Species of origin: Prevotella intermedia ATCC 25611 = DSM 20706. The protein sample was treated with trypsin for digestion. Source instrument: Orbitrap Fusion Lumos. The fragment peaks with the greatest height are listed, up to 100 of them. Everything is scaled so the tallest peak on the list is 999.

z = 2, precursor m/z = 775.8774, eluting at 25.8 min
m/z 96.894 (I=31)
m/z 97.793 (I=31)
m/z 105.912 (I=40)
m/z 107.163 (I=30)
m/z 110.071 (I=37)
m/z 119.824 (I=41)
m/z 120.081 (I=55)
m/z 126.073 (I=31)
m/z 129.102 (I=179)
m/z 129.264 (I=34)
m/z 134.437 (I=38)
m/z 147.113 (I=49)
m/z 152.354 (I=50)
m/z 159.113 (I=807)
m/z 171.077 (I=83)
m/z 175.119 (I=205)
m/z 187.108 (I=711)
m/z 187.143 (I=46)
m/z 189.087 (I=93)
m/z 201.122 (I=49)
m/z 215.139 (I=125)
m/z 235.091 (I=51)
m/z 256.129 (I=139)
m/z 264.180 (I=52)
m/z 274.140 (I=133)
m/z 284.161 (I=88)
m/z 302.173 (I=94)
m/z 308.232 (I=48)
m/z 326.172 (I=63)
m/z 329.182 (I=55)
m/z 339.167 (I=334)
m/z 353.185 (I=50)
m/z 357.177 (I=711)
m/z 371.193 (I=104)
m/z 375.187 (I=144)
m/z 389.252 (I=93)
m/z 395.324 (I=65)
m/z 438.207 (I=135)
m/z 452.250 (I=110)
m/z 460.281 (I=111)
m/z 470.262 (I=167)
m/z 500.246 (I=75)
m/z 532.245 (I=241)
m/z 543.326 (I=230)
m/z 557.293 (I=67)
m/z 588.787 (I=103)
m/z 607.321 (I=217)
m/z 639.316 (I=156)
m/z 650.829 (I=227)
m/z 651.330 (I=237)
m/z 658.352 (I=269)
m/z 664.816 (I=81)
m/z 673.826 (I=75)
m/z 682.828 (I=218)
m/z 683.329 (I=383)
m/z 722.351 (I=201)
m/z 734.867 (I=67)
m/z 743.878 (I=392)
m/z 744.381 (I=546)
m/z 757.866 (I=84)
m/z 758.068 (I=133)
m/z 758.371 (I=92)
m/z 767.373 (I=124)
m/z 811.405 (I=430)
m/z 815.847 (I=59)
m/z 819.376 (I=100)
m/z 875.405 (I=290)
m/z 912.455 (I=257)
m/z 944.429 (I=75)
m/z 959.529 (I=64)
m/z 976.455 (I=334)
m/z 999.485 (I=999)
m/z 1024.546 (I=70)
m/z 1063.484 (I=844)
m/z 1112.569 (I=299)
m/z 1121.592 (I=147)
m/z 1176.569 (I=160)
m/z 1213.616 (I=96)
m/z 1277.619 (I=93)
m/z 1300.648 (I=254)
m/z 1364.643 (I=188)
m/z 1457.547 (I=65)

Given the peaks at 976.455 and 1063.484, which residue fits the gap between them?
The separation is 87.029, consistent with serine (S) at residue mass 87.032.

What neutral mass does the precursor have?
Taking the proton mass 1.00728 off the m/z and then multiplying by 2 gives 1549.740 Da.

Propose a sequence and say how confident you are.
{"SVSTISTH(ox)DM(ox)ATLR": 0.90}

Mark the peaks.
110.071: imm(H), 159.113: a2, 171.077: internal ST-H2O, 175.119: y1, 187.108: b2, 187.143: internal TI-CO, 189.087: internal ST, 201.122: internal IS, 215.139: internal TI, 256.129: b3-H2O, 274.140: b3, 284.161: internal STI-H2O, 302.173: internal STI, 357.177: b4-H2O, 375.187: b4, 389.252: y3, 438.207: y7^2, 470.262: b5-H2O, 500.246: y9-CH4SO^2, 532.245: y9^2, 543.326: y5-CH4SO, 557.293: b6-H2O, 588.787: y10^2, 607.321: y5, 639.316: y11^2, 650.829: y12-CH4SO^2, 651.330: y12-CH4SO^2 iso1, 658.352: y6-CH4SO, 673.826: y12-H2O^2, 682.828: y12^2, 722.351: y6, 743.878: parent-CH4SO^2, 744.381: parent-CH4SO^2 iso1, 767.373: parent-NH3^2, 811.405: y7-CH4SO, 875.405: y7, 912.455: y8-CH4SO, 944.429: b9, 976.455: y8, 999.485: y9-CH4SO, 1063.484: y9, 1112.569: y10-CH4SO, 1176.569: y10, 1213.616: y11-CH4SO, 1277.619: y11, 1300.648: y12-CH4SO, 1364.643: y12

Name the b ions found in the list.
b2, b3, b4 and b9.

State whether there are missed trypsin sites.
No site was missed.

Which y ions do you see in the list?
y1, y3, y5, y6, y7, y8, y9, y10, y11 and y12.

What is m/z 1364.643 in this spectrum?
The identity of the m/z 1364.643 peak is y12: the last 12 residues (STISTHDMATLR), charge 1+.